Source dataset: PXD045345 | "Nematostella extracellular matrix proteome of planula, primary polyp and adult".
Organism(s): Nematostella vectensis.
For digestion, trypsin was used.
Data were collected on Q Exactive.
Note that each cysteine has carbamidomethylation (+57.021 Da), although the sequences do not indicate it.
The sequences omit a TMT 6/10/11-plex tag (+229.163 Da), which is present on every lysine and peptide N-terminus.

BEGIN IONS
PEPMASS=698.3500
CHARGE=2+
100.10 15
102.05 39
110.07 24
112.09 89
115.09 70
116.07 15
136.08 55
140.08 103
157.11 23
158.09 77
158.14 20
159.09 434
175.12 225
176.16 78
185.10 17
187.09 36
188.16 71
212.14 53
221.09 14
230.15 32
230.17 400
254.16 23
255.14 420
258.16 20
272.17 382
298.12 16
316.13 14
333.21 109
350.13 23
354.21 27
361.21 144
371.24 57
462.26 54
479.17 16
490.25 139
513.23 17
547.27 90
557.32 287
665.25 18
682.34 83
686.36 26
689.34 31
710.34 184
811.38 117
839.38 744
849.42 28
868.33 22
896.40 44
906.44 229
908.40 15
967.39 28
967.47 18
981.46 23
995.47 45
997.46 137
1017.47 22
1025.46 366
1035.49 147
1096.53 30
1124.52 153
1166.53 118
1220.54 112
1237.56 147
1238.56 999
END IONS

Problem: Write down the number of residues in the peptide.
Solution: Length: 9 residues.

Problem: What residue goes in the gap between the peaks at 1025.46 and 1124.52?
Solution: gap=99.06; residue=valine (V); residue mass=99.07

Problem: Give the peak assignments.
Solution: 102.05 is imm(E), 112.09 is imm(R-NH3), 136.08 is imm(Y), 157.11 is y1-H2O+, 158.09 is y1-NH3+, 159.09 is imm(W), 175.12 is y1+, 221.09 is int GY, 230.17 is cleaved tag, 254.16 is y2-H2O+, 255.14 is y2-NH3+, 272.17 is y2+, 298.12 is int EW-H2O, 316.13 is int EW, 333.21 is a1+, 350.13 is int EGY, 354.21 is y3-NH3+, 361.21 is b1+, 371.24 is y3+, 462.26 is a2+, 479.17 is int EGYE, 490.25 is b2+, 547.27 is b3+, 557.32 is y4+, 682.34 is a4+, 686.36 is y5+, 689.34 is precursor-H2O++, 710.34 is b4+, 811.38 is a5+, 839.38 is b5+, 849.42 is y6+, 906.44 is y7+, 997.46 is a6+, 1017.47 is y8-H2O+, 1025.46 is b6+, 1035.49 is y8+, 1096.53 is a7+, 1124.52 is b7+

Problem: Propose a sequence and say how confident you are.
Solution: MEGYEWVPR
Certainty: 99%

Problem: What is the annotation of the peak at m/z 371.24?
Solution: For m/z 371.24, the assignment is y3+: the last 3 residues (VPR), charge 1+.

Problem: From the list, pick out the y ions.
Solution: y1, y2, y3, y4, y5, y6, y7 and y8.

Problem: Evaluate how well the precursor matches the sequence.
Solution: The mass error is -0.1 ppm, as the calculated m/z is 698.3501.

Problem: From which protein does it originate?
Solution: Uncharacterized protein (NEMVEDRAFT_v1g177334, A7RFX6), residues 99 to 107; it is shared, with other genes numbering 1.